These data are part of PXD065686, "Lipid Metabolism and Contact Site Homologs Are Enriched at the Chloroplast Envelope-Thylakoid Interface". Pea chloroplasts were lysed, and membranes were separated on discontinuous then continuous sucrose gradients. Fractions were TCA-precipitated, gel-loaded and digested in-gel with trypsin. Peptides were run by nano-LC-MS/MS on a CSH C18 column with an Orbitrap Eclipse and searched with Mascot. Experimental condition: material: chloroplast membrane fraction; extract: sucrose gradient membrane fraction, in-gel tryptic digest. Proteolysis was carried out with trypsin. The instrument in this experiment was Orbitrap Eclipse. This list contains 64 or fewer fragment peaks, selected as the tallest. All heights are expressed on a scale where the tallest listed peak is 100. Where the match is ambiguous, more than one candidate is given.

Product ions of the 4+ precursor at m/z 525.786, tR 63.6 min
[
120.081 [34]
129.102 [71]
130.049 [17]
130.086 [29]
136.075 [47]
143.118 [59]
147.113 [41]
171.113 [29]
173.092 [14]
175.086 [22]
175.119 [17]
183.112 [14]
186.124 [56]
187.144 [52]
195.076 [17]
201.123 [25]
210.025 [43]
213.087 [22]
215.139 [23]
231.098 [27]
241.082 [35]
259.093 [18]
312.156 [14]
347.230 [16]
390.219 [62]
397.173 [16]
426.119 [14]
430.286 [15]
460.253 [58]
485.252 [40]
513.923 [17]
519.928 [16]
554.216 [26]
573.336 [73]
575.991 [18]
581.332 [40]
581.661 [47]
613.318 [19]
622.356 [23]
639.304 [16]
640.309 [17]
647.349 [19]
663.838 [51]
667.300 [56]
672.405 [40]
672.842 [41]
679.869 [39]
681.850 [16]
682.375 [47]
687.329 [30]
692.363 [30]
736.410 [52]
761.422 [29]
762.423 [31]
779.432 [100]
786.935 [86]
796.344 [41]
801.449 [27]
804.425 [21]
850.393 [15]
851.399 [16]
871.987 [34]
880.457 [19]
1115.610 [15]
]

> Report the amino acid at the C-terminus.
Residue: lysine (K).

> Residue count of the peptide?
It has 20 residues.

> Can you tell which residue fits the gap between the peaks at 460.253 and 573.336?
The distance between the peaks is 113.083, which fits the residue mass of leucine or isoleucine (L/I), 113.084.

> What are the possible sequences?
EEVGLTLDKADKEVLGNAAK
How sure: almost certain

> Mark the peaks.
y(1)	147.11
y(5)	460.25
y(6)	573.34
y(7)	672.41
y(8)	801.45
y(11)	1115.61
y(12)++	622.36
y(13)++	679.87
y(14)++	736.41
y(15)++	786.94
y(17)++	871.99
y(17)+++	581.66
b(2)	259.09
y(1)-H2O	129.10
y(1)-NH3	130.09
y(2)-NH3	201.12
b(2)-H2O	241.08
b(4)-H2O	397.17
a(2)	231.10